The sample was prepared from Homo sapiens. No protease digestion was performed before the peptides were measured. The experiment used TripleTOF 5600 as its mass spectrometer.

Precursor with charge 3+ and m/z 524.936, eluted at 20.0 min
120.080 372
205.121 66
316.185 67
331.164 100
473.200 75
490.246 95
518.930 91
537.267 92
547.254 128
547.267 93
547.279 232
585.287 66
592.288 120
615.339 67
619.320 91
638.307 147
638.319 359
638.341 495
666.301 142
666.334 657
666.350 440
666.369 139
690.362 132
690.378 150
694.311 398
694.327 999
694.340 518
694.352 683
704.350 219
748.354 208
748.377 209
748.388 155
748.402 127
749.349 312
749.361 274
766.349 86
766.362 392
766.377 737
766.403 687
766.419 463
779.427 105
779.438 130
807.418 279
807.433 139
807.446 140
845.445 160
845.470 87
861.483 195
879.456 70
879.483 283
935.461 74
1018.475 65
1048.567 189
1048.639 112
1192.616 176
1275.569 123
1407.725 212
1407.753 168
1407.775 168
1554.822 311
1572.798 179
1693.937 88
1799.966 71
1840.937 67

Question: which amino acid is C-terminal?
F (phenylalanine).

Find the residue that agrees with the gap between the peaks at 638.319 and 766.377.
Taking the difference yields 128.058, in agreement with glutamine (Q), residue mass 128.059.

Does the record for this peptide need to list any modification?
Negative.

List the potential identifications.
- GRFEGFIQTRGGTF - 99%

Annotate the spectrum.
120.080 [immonium F], 490.246 [b4], 518.930 [precursor-H2O^3+], 537.267 [y5], 547.267 [b5], 638.319 [y6], 666.334 [a6], 694.327 [b6], 704.350 [b13^2+], 748.377 [y7-H2O], 749.361 [y7-NH3], 766.377 [y7], 807.418 [b7], 879.456 [y8], 935.461 [b8], 1192.616 [b10], 1407.725 [b13]

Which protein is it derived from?
Disintegrin and metalloproteinase domain-containing protein 10 (ADAM10, O14672), residues 122 to 135.

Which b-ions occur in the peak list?
b4, b5, b6, b7, b8, b10 and b13.

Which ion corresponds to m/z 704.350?
For m/z 704.350, the assignment is b13^2+: the first 13 residues (GRFEGFIQTRGGT), charge 2+.

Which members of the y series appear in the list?
y5, y6, y7 and y8.